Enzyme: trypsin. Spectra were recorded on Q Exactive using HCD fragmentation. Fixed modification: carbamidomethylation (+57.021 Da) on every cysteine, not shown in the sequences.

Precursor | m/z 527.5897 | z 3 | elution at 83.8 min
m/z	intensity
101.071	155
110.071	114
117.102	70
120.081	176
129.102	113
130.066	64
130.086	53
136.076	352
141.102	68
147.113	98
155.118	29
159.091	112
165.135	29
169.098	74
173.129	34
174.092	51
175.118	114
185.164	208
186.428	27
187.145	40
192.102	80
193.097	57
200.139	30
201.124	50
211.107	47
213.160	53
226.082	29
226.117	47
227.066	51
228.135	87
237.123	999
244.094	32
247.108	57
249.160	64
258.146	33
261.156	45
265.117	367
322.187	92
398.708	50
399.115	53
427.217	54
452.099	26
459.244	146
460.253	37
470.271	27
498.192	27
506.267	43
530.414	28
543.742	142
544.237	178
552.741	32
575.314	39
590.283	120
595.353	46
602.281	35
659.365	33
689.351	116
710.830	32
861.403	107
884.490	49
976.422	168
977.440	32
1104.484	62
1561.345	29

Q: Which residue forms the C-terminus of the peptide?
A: Arginine, written R.

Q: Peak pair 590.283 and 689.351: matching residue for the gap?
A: The match is valine (V): gap 99.068, residue mass 99.068.

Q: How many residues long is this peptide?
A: A total of 13 residues.

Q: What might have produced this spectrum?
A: TYIVQDGDVMHFR - 99%

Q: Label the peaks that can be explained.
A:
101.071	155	imm(Q)
110.071	114	imm(H)
117.102	70	n/a
120.081	176	imm(F)
129.102	113	n/a
130.066	64	n/a
130.086	53	n/a
136.076	352	imm(Y)
141.102	68	n/a
147.113	98	n/a
155.118	29	n/a
159.091	112	n/a
165.135	29	n/a
169.098	74	n/a
173.129	34	n/a
174.092	51	n/a
175.118	114	y1
185.164	208	internal IV-CO
186.428	27	n/a
187.145	40	n/a
192.102	80	n/a
193.097	57	n/a
200.139	30	internal VQ-CO
201.124	50	n/a
211.107	47	n/a
213.160	53	internal IV
226.082	29	n/a
226.117	47	n/a
227.066	51	n/a
228.135	87	internal VQ
237.123	999	a2
244.094	32	internal QD
247.108	57	b2-H2O
249.160	64	n/a
258.146	33	n/a
261.156	45	n/a
265.117	367	b2
322.187	92	y2
398.708	50	n/a
399.115	53	n/a
427.217	54	n/a
452.099	26	n/a
459.244	146	y3
460.253	37	n/a
470.271	27	n/a
498.192	27	n/a
506.267	43	n/a
530.414	28	n/a
543.742	142	y9-H2O++
544.237	178	y9-NH3++
552.741	32	y9++
575.314	39	n/a
590.283	120	y4
595.353	46	n/a
602.281	35	y10++
659.365	33	n/a
689.351	116	y5
710.830	32	n/a
861.403	107	y7
884.490	49	n/a
976.422	168	y8
977.440	32	n/a
1104.484	62	y9
1561.345	29	n/a